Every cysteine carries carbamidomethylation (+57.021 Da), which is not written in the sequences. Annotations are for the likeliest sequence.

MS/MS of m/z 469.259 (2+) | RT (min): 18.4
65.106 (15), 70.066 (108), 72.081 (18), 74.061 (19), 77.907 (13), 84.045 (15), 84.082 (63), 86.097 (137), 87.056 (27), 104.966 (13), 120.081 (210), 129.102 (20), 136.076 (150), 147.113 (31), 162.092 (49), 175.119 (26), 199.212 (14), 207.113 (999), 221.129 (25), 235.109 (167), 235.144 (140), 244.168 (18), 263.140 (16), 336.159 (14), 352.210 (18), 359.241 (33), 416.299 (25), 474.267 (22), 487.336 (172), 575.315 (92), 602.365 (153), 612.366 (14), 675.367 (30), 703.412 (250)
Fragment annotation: 147.113 is y1, 416.299 is y3, 487.336 is y4, 602.365 is y5, 703.412 is y6, 352.210 is y6^2+, 235.109 is b2, 336.159 is b3, 129.102 is y1-H2O, 207.113 is a2, 74.061 is imm T, 84.082 is imm K-NH3, 86.097 is imm L/I, 120.081 is imm F
Candidate peptides:
#1 SFTDALRK: 0.99
Modifications: none; Chemical formula: C41H68N12O13; Theoretical neutral mass: 936.5029 Da; Explained intensity: 73%; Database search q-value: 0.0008; Source protein: Oxidoreductase (SMACR_03789, A0A8S9A365); Neutral mass: 936.503 Da

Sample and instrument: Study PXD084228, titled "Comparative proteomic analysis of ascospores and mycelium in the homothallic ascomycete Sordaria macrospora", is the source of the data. The sample was sourced from Sordaria macrospora. The sample: genotype: wild type; medium: SWG medium. The protease here was trypsin. The mass spectrometer used was Q Exactive HF, with HCD as the fragmentation method.